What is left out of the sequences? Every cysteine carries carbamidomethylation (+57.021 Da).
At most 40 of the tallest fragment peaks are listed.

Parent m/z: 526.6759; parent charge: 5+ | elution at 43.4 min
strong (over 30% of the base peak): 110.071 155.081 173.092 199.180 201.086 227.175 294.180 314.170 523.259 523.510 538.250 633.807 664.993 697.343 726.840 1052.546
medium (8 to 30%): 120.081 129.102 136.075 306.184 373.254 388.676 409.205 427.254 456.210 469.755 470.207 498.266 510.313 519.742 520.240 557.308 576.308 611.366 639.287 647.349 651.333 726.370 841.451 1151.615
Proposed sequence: AELLLPGAEFHHYVGGPTETHVVR
Confidence: confident, 99%
PTMs: none
Chemical formula: C120H181N33O34
Calculated monoisotopic mass: 2628.3449 Da
Precursor error: -0.7 ppm
Bond coverage: 14 of 23
Species: Homo sapiens
Order taken from the database: A1-E2, G7-H11, H12-Y13, T18-E19, V22-R24
Marked peaks:
| m/z | ion |
|---|---|
| 373.254 | y3 +VVR |
| 510.313 | y4 +H |
| 611.366 | y5 +T |
| 306.184 | y5^2 |
| 841.451 | y7 +TE |
| 469.755 | y8^2 +P |
| 498.266 | y9^2 +G |
| 1052.546 | y10 +G |
| 1151.615 | y11 +V |
| 576.308 | y11^2 |
| 726.370 | y13^2 +HY |
| 664.993 | y18^3 |
| 697.343 | y19^3 +P |
| 201.086 | b2 +AE |
| 314.170 | b3 +L |
| 427.254 | b4 +L |
| 173.092 | a2 |
| 155.081 | internal PG |
| 199.180 | internal LL-CO |
| 227.175 | internal LL |
| 639.287 | internal PGAEFH |
| 110.071 | imm. H |
| 120.081 | imm. F |
| 136.075 | imm. Y |

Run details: Species of origin: Homo sapiens. Ions fragmented via HCD.